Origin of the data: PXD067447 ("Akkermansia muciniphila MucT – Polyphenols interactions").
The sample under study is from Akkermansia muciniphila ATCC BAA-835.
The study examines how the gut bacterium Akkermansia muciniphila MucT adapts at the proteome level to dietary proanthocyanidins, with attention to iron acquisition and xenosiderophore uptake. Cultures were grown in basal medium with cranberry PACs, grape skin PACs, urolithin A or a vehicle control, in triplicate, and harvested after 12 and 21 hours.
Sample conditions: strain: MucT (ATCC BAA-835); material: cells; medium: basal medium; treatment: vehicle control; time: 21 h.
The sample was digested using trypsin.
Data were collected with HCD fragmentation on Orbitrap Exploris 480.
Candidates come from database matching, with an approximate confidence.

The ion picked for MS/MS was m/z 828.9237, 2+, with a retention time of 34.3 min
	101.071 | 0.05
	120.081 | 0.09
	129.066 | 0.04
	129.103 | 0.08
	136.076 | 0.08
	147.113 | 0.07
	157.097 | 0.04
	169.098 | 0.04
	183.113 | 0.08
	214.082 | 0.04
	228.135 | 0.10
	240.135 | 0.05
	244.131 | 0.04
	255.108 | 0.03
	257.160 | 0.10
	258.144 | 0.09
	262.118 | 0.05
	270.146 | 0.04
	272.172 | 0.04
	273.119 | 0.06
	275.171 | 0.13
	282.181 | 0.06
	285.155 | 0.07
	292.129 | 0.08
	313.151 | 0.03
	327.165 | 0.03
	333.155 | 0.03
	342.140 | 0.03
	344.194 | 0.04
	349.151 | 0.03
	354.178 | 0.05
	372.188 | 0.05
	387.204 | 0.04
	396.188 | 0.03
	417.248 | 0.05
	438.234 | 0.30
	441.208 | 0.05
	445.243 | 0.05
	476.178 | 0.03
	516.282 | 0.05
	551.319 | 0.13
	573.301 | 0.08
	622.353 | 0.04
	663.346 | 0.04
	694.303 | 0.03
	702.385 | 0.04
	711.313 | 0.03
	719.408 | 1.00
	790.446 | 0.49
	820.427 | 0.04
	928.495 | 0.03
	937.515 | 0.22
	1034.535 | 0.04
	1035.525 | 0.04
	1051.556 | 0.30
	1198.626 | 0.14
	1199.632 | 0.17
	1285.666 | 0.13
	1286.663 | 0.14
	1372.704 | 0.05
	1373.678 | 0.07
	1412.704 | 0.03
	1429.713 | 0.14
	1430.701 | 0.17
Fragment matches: a2 at 101.07, immonium F at 120.08, b2 at 129.07, y1-H2O at 129.10, immonium Y at 136.08, y1 at 147.11, internal VG at 157.10, internal AP at 169.10, b3 at 228.14, internal APA at 240.14, internal VGS at 244.13, y2-H2O at 257.16, y2-NH3 at 258.14, internal FN at 262.12, y2 at 275.17, internal PAL at 282.18, b4 at 285.16, internal YQ at 292.13, internal NFA at 333.16, a5 at 344.19, internal SFN at 349.15, b5-H2O at 354.18, b5 at 372.19, internal FAPA at 387.20, y3 at 438.23, b6-H2O at 441.21, internal PALY at 445.24, y4 at 551.32, internal PALYQ at 573.30, y5 at 622.35, y6-NH3 at 702.39, y6 at 719.41, y7 at 790.45, y8 at 937.52, y9-NH3 at 1034.54, y9 at 1051.56, y10 at 1198.63, y10 iso1 at 1199.63, y11 at 1285.67, y11 iso1 at 1286.66, y12 at 1372.70, y13 at 1429.71
Assignment: GAVGSSFNFAPALYQK, near certain
PTMs: none
Formula: C77H113N19O22
Monoisotopic mass: 1655.8308 Da
Mass error: +1.3 ppm
Bonds covered: 14 of 15
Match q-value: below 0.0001
Observed mass: 1655.833 Da
Residues whose order the peaks leave open: G1-A2